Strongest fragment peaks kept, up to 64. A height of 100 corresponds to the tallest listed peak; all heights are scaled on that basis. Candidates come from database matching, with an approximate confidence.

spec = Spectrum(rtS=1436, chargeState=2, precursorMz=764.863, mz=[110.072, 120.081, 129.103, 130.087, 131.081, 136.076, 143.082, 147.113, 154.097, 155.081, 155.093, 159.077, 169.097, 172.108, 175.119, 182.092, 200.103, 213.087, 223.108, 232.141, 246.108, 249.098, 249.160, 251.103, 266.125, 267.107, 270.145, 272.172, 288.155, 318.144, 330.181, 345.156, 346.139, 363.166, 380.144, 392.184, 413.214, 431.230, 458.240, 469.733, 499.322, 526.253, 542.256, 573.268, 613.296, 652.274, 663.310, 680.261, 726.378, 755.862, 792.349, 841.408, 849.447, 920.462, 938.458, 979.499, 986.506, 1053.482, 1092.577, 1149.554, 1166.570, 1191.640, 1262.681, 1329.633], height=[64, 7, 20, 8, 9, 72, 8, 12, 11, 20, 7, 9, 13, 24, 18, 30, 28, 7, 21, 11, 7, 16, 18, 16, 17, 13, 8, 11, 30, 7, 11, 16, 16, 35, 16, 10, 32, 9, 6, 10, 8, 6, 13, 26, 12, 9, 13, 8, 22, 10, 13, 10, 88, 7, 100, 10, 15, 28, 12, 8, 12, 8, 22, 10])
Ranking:
#1 QAYIDPDLAEHEK - fairly high
PTMs: none
Formula: C67H101N17O24
Monoisotopic mass: 1527.7205 Da
Intensity explained: 58%
Bond coverage: 10 of 12
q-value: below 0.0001
Taxon: Echinococcus multilocularis
Measured neutral mass: 1527.711 Da
Stretches of unproven order: Q1-A2, H11-E12
Marked peaks: {"H immonium": 110.072, "y1-H2O": 129.103, "y1-NH3": 130.087, "Y immonium": 136.076, "y1": 147.113, "a2": 172.108, "b2-H2O": 182.092, "b2": 200.103, "internal DP": 213.087, "internal EH-H2O": 249.098, "internal EH": 267.107, "b3-H2O": 345.156, "b3-NH3": 346.139, "b3": 363.166, "internal YID": 392.184, "y3": 413.214, "b4-H2O": 458.240, "y8++": 469.733, "internal PDLAE": 526.253, "y4": 542.256, "b5-H2O": 573.268, "y5": 613.296, "internal PDLAEH": 663.310, "y6": 726.378, "prec-H2O++": 755.862, "y7": 841.408, "y8": 938.458, "y9": 1053.482, "y10": 1166.570, "y11": 1329.633}

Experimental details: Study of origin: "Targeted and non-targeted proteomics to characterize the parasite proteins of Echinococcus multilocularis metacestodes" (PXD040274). The sample material stems from Echinococcus multilocularis. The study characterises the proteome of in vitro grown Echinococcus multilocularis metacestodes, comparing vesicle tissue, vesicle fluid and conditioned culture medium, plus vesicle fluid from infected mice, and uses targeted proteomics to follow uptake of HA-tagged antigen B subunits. Experimental condition: material: metacestode vesicle tissue; method: nanoLC C18, Q Exactive, data-dependent label-free. Proteins were subjected to digestion with trypsin. Fragmentation technique: HCD.